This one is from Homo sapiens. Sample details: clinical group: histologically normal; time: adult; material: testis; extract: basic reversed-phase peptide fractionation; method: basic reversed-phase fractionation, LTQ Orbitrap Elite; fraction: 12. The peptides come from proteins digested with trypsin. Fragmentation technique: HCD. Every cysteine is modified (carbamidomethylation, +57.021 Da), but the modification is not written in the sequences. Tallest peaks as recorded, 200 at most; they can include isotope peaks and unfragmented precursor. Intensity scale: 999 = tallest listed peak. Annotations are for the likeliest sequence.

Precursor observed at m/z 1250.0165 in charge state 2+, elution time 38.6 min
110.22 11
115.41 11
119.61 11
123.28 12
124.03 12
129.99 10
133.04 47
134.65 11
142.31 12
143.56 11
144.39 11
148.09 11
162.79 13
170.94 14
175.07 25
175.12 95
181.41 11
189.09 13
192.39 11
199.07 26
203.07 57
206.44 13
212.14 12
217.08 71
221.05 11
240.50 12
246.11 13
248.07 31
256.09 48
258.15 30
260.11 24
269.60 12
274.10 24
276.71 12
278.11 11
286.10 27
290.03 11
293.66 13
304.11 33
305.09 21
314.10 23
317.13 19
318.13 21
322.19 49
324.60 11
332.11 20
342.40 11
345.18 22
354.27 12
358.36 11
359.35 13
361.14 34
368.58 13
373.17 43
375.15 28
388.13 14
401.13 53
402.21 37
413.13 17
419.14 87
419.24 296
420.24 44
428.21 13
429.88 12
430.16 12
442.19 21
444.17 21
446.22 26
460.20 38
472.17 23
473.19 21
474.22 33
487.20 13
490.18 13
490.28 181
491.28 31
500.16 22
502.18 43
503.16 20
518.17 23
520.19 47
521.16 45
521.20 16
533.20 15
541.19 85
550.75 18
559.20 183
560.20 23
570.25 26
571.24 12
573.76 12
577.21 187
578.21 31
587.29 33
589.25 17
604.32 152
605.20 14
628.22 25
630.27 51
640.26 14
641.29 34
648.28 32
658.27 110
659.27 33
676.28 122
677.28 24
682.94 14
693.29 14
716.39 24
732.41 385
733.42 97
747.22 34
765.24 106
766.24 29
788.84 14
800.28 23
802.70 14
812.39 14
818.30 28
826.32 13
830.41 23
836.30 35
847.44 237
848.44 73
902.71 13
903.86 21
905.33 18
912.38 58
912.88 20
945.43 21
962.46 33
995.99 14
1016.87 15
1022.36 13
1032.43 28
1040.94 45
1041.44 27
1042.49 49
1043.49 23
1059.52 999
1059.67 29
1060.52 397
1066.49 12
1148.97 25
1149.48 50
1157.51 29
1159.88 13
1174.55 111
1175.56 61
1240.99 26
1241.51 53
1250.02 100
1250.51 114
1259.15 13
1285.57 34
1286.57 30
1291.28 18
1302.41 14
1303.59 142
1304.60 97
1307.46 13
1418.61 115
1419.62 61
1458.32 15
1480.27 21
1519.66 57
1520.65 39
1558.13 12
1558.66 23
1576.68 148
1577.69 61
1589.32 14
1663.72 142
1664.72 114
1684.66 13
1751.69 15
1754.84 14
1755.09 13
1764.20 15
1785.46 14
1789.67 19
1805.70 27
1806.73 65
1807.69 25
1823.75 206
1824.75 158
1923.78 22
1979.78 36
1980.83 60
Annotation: y1 +R (175.12) | y2 +F (322.19) | y3 +P (419.24) | y4 +A (490.28) | y5 +N (604.32) | y6 +K (732.41) | y7 +D (847.44) | y8 +D (962.46) | y9 +P (1059.52) | y10 +D (1174.55) | y11 +E (1303.59) | y12 +D (1418.61) | y13 +T (1519.66) | y14 +G (1576.68) | y15 +S (1663.72) | y16 +C (1823.75) | y16++ (912.38) | b2 +SD (203.07) | b3 +T (304.11) | b4 +D (419.14) | b5 +T (520.19) | b6 +G (577.21) | b7 +V (676.28) | b8 +C (836.30) | y3-NH3 (402.21) | y5-NH3 (587.29) | y7-NH3 (830.41) | y8-NH3 (945.43) | y9-NH3 (1042.49) | y10-NH3 (1157.51) | y16-NH3 (1806.73) | y16-NH3++ (903.86) | y19-NH3++ (1032.43) | b3-H2O (286.10) | b4-H2O (401.13) | b5-H2O (502.18) | b6-H2O (559.20) | b7-H2O (658.27) | b8-H2O (818.30) | b9-H2O (905.33) | b13-H2O (1307.46) | a2 (175.07) | a7 (648.28) | precursor-NH3++ (1241.51) | precursor++ (1250.02) | DT-CO internal (189.09) | DT-H2O internal (199.07) | DT internal (217.08) | SGT internal (246.11) | CS internal (248.07) | DTG-H2O internal (256.09) | TGV internal (258.15) | VC internal (260.11) | DTG internal (274.10) | CSG internal (305.09) | DTD-H2O internal (314.10) | GVC internal (317.13) | TDT internal (318.13) | DTD internal (332.11) | SGTD internal (361.14) | DTGV internal (373.17) | TDTG internal (375.15) | PDDKN internal (570.25) | PDDKNA internal (641.29) | immonium C(cam) (133.04) | y3 13C (420.24) | y4 13C (491.28) | b5 13C (521.20) | b6-H2O 13C (560.20) | b6 13C (578.21) | b7-H2O 13C (659.27) | b7 13C (677.28) | y6 13C (733.42) | y7 13C (848.44) | y16++ 13C (912.88) | y9-NH3 13C (1043.49) | y9 13C (1060.52) | y10 13C (1175.56) | precursor++ 13C (1250.51) | y11 13C (1304.60) | y12 13C (1419.62) | y13 13C (1520.65) | y14 13C (1577.69) | y15 13C (1664.72) | y16 13C (1824.75)
Top candidate: SDTDTGVCSGTDEDPDDKNAPFR - 99%
Molecular formula: C99H151N29O45S
Mass error: +1.8 ppm
Source protein: WD repeat-containing protein 44 (WDR44, Q5JSH3)
Position in protein: 574-596
Organism: Homo sapiens
Order not shown by the fragments: S1-D2